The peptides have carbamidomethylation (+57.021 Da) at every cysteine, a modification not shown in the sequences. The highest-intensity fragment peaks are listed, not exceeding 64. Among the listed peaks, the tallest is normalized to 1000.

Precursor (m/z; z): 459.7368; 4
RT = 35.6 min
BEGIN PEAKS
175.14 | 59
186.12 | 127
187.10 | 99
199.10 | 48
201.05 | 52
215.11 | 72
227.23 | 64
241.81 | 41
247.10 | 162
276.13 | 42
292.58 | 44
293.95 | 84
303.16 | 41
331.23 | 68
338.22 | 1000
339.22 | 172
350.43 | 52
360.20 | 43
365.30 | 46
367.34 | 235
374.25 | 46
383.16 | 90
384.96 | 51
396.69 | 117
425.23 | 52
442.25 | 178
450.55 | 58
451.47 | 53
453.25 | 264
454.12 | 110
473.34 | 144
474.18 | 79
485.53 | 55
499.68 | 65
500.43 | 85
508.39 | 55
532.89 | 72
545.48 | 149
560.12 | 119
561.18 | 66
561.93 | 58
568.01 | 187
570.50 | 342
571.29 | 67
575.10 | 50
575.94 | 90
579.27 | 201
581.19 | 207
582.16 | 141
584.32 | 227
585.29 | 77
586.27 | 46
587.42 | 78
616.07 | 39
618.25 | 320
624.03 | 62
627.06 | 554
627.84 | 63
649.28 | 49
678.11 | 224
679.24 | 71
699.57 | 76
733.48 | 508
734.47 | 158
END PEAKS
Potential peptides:
- TGSHVGFTRPVIMDYR | 99%
Modifications: none
Elemental formula: C81H126N24O23S
Theoretical neutral mass: 1834.9148 Da
Intensity explained: 45%
Backbone bonds with an ion: 10 of 15
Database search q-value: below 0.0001
Protein match: Extracellular nuclease (H641_08265, U1F7V8)
Residues: 447-462
Measured neutral mass: 1834.918 Da
Order taken from the database: S3-H4, G6-F7, T8-V11
Explained peaks:
- y1, 175.14
- y2, 338.22
- b4, 383.16
- y3, 453.25
- y3+i, 454.12
- b14(3+), 500.43
- y14(3+), 560.12
- b11(2+), 570.50
- y9(2+), 575.94
- y15(3+), 579.27
- y4, 584.32
- y4+i, 585.29
- b12-H2O(2+) or b12-NH3(2+), 618.25
- b12(2+), 627.06
- y11(2+), 678.11

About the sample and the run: Source organism: Cutibacterium granulosum DSM 20700. Cleaved with trypsin. Instrument: Orbitrap Fusion Lumos; fragmentation: CID. Fragments were measured at unit resolution, so match them within 0.5 m/z.